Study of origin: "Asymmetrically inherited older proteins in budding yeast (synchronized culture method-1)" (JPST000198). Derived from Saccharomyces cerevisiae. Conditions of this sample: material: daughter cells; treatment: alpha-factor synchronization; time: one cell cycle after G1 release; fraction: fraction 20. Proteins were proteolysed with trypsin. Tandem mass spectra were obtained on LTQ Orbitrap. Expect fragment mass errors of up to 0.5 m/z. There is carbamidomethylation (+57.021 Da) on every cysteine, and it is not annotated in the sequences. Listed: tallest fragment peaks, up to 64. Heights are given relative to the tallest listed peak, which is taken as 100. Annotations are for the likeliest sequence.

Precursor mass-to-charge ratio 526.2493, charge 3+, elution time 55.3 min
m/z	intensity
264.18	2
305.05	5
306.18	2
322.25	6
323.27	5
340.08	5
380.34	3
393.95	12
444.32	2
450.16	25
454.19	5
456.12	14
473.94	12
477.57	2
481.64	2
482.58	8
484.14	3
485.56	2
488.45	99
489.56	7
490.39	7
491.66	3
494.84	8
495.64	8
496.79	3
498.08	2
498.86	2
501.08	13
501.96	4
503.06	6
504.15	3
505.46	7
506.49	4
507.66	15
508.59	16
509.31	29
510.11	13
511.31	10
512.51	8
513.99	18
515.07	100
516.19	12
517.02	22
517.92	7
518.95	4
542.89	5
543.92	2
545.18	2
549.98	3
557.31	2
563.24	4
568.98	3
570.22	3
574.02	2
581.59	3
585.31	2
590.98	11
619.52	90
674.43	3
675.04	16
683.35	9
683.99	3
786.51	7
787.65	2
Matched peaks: 786.51 y6 | 393.95 y6++ | 473.94 y7++ +C | 509.31 y8++ +A | 590.98 y9++ +Y | 619.52 y10++ +G | 683.35 y11++ +Q | 456.12 y11+++ | 488.45 y12+++ +P | 787.65 y6 13C
Ranked matches:
#1 NPQGYACPTHYLR | 99%
PTMs: only the fixed ones
Calculated monoisotopic mass: 1575.7252 Da
From protein: Peptide methionine sulfoxide reductase (MXR1, P40029)
Location: 170-182
Species: Saccharomyces cerevisiae
Neutral mass: 1575.726 Da